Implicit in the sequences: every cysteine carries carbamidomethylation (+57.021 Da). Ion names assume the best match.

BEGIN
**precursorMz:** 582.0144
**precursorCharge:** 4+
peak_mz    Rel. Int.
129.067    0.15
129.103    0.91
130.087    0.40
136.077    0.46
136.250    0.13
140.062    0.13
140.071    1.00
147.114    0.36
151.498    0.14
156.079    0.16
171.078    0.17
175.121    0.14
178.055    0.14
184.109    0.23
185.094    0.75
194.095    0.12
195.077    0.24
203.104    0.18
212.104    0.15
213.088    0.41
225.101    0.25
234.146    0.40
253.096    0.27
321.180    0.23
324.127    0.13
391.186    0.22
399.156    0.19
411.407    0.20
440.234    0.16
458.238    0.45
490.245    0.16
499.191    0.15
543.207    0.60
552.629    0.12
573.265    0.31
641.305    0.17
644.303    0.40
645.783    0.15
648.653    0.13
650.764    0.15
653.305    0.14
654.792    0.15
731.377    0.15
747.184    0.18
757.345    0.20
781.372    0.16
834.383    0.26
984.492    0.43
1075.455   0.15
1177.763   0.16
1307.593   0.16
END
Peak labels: 147.114 (y1) | 234.146 (y2) | 321.180 (y3) | 458.238 (y4) | 573.265 (y5) | 644.303 (y6) | 781.372 (y7) | 391.186 (y7 2+) | 834.383 (y15 2+) | 129.103 (y1-H2O) | 130.087 (y1-NH3) | 440.234 (y4-H2O) | 212.104 (b2-H2O) | 213.088 (b2-NH3) | 543.207 (b5-H2O) | 650.764 (b12-NH3 2+) | 399.156 (internal DPDA)
Ranking:
  QTESDPDADRTTLNHADHSSK (0.90)
Elemental formula: C92H145N31O40; Bonds covered: 8 of 20; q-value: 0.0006; Protein: EH domain-binding protein 1 (EHBP1, Q8NDI1); Position in protein: 784-804; Species: Homo sapiens; Neutral mass: 2324.028 Da; Stretches of unproven order: Q1-P6, D7-N14

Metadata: The sample was sourced from Homo sapiens. Sample conditions: strain: Jurkat clone E6-1; material: cells; medium: RPMI-1640 with 10% FBS. Proteins were cut into peptides with trypsin. Instrument | Q Exactive. The software merged each recognised isotope cluster into one peak at charge 1.